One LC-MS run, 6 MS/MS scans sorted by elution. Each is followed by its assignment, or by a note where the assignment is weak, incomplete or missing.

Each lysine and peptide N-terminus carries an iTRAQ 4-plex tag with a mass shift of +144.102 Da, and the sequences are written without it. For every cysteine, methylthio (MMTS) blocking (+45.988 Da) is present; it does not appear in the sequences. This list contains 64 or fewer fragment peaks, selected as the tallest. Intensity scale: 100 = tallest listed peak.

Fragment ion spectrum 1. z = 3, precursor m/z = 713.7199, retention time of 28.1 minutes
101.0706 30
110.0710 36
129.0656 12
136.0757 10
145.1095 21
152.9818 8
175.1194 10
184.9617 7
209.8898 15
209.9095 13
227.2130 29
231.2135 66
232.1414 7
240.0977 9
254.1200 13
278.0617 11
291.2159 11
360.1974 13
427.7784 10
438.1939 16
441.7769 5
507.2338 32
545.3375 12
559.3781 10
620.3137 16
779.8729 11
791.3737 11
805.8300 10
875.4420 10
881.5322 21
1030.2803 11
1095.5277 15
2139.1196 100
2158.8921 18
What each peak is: immonium Q (101.0706); immonium Y (136.0757); tag ion (145.1095); y1 (175.1194); y2 (232.1414); y5 (545.3375); b3 (559.3781); y8 (875.4420); b6 (881.5322); y10 (1095.5277); p (2139.1196)
Proposed peptide: AAKPPQYGYNTDTLVGR
P(correct): 90%
Modifications: only the fixed ones
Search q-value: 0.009
Organism: Triticum turgidum
Neutral mass: 2138.138 Da

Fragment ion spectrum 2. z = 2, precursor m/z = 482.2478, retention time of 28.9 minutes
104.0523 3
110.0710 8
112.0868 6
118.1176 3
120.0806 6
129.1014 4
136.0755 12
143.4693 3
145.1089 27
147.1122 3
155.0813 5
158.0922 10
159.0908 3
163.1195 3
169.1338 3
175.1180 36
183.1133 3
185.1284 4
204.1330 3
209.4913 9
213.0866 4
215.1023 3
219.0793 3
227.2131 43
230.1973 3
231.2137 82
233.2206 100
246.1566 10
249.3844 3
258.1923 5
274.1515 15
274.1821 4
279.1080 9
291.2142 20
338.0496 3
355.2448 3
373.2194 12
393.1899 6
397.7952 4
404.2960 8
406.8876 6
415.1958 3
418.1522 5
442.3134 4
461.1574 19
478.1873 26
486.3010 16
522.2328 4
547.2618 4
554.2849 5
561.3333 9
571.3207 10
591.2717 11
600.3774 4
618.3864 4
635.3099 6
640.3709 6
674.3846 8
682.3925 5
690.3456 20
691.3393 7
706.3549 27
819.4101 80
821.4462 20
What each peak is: immonium R-NH3 (112.0868); tag ion (145.1089); y1-NH3 (158.0922); y1 (175.1180); a1 (246.1566); b1 (274.1515); b2 (373.2194); y4-NH3 (461.1574); y4 (478.1873); b3 (486.3010); y5 (591.2717); b5 (640.3709); y6 (690.3456)
Proposed peptide: EVLPGCR
P(correct): 65%
Neutral mass: 962.481 Da

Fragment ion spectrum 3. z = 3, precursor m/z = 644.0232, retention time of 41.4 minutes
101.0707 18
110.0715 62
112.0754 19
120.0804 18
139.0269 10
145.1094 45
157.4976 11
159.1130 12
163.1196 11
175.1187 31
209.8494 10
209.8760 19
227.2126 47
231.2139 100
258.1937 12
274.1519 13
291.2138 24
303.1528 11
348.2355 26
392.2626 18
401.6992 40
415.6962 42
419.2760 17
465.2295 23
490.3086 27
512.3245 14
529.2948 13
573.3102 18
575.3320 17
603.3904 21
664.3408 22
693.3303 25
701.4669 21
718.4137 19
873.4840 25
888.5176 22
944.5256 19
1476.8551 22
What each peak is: immonium Q (101.0707); immonium H (110.0715); immonium F (120.0804); tag ion (145.1094); y1 (291.2138); y2 (348.2355); b6++ (415.6962); y3 (419.2760); b7++ (465.2295); y4 (490.3086); y5 (603.3904); b11++ (664.3408); b5 (693.3303); y6 (718.4137); y8 (888.5176)
Proposed peptide: FQGESHVLAVDLAAGK
P(correct): 98%
Modifications: only the fixed ones
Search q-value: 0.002
Neutral mass: 1929.048 Da

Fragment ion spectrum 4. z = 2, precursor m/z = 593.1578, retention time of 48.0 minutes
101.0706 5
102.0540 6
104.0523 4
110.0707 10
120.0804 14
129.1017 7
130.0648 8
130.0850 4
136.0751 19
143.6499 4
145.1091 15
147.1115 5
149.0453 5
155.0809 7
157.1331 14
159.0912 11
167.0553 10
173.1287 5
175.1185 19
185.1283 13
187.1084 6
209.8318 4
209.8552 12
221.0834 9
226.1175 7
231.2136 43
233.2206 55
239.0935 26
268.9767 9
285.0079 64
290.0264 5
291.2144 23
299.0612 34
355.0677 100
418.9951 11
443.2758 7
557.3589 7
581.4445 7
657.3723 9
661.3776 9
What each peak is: nothing assigned
Proposed peptide: no confident match
Neutral mass: 1184.301 Da

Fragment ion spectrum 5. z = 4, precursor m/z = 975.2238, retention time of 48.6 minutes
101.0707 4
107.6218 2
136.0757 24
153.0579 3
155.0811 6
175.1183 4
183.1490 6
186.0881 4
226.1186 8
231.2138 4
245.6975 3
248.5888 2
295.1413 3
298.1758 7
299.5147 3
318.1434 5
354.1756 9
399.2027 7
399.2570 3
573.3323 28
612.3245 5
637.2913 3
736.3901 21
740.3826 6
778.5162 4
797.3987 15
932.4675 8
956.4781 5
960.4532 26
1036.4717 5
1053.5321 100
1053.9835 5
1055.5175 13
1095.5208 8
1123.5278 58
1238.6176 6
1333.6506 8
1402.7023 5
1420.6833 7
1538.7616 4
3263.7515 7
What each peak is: nothing assigned
Proposed peptide: unassigned
Neutral mass: 3896.866 Da

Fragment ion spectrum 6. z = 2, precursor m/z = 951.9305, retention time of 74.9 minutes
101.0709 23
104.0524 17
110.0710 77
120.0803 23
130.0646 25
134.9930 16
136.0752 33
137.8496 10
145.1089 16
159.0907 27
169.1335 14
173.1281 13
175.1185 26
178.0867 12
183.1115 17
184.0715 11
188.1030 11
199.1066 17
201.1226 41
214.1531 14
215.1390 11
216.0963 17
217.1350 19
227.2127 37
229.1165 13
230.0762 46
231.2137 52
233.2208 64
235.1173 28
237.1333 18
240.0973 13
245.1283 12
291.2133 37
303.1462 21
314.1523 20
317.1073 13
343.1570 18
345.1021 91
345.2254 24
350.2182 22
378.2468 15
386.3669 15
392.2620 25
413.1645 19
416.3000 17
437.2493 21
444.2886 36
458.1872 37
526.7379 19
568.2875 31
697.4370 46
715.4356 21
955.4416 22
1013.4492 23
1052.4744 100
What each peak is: nothing assigned
Proposed peptide: unknown
Neutral mass: 1901.846 Da

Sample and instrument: Species listed for the study: Triticum aestivum and Triticum turgidum subsp. durum. Amylase/trypsin inhibitors (ATIs) were silenced in common wheat (Bobwhite, by RNAi) and durum wheat (Svevo, by CRISPR-Cas9 editing), and controls and silenced lines were compared by several LC-MS/MS quantitation approaches. In this iTRAQ dataset each durum or common wheat repetition combined the control cultivar (two channels) and one silenced line (two channels) in a 4-plex, fractionated into 12 high-pH fractions. The sample: material: wholemeal flour (grain); extract: total extractable protein (50% 1-propanol, Tris-HCl, DTT), tryptic peptides; itraq mix: control cultivar (114, 116) and ATI-silenced line (115, 117). Digestion enzyme: trypsin. The measurements were made on Q Exactive HF.